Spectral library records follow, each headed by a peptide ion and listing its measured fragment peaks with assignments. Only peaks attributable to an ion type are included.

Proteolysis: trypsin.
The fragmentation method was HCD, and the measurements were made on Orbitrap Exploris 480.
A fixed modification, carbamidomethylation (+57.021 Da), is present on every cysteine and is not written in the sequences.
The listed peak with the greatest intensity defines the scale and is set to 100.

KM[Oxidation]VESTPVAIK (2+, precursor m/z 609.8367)
129.102; 100 [y1-H2O] | 130.086; 33 [y1-NH3] | 147.112; 69 [y1] | 212.138; 27 [b2-CH4SO] | 219.114; 10 [M[Oxidation]V-CO internal] | 247.109; 8 [M[Oxidation]V internal] | 260.195; 32 [y2] | 268.164; 14 [PVA internal] | 276.135; 11 [b2] | 331.232; 28 [y3] |
386.185; 10 [b7-H2O^2] | 395.191; 11 [b7^2] | 527.353; 35 [y5] | 577.840; 45 [precursor-CH4SO^2] | 601.327; 11 [precursor-NH3^2] | 674.315; 14 [b6-H2O] | 692.324; 31 [b6] | 715.431; 19 [y7] | 844.472; 32 [y8] | 888.447; 14 [b8] |
895.482; 22 [b9-CH4SO] | 943.541; 55 [y9] | 959.479; 23 [b9] | 1026.578; 29 [y10-CH4SO] | 1090.582; 15 [y10]
Confidence: firm, 99%

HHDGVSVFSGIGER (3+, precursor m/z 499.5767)
110.071; 19 [imm. H] | 120.080; 100 [imm. F] | 159.076; 18 [GE-CO internal] | 175.118; 20 [y1] | 187.070; 16 [GE internal] | 275.123; 22 [b2] | 308.133; 18 [b6-H2O^2] | 315.164; 10 [SGIG internal] | 317.138; 9 [b6^2] | 344.154; 8 [y3-NH3] |
361.181; 23 [y3] | 447.173; 7 [b4] | 474.265; 10 [y4] | 531.286; 40 [y5] | 546.240; 14 [b5] | 615.259; 36 [b6-H2O] | 618.317; 71 [y6] | 633.269; 23 [b6] | 704.343; 8 [a7] | 714.328; 14 [b7-H2O] |
732.338; 19 [b7] | 765.384; 44 [y7]
Confidence: firm, 99%

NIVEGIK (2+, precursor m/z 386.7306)
129.101; 69 [y1-H2O] | 130.085; 30 [y1-NH3] | 147.112; 50 [y1] | 200.138; 100 [a2] | 260.195; 9 [y2] | 286.139; 33 [VEG internal] | 317.217; 34 [y3] | 428.249; 20 [y4-H2O] | 446.259; 44 [y4] | 545.326; 73 [y5]
Confidence: firm, 99%

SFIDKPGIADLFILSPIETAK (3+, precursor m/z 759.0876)
120.080; 100 [imm. F] | 129.101; 20 [y1-H2O] | 147.112; 7 [y1] | 183.148; 7 [PI-CO internal] | 201.122; 7 [y2-NH3] | 207.112; 60 [a2] | 211.143; 7 [PI internal] | 233.164; 15 [FI-CO internal] | 235.106; 39 [b2] | 244.128; 9 [DK internal] |
261.158; 11 [FI internal] | 319.196; 18 [y3] | 329.691; 8 [y6^2] | 340.184; 13 [PIE internal] | 348.189; 8 [b3] | 427.215; 8 [SPIE internal] | 430.228; 7 [y4-H2O] | 448.238; 18 [y4] | 454.226; 13 [PGIAD internal] | 463.215; 7 [b4] |
522.768; 15 [b10^2] | 579.307; 8 [b11^2] | 591.313; 6 [b5] | 658.373; 60 [y6] | 745.404; 88 [y7] | 858.486; 78 [y8] | 971.571; 33 [y9] | 1044.530; 54 [b10] | 1118.640; 17 [y10] | 1157.615; 33 [b11] |
1304.681; 23 [b12]
Confidence: firm, 99%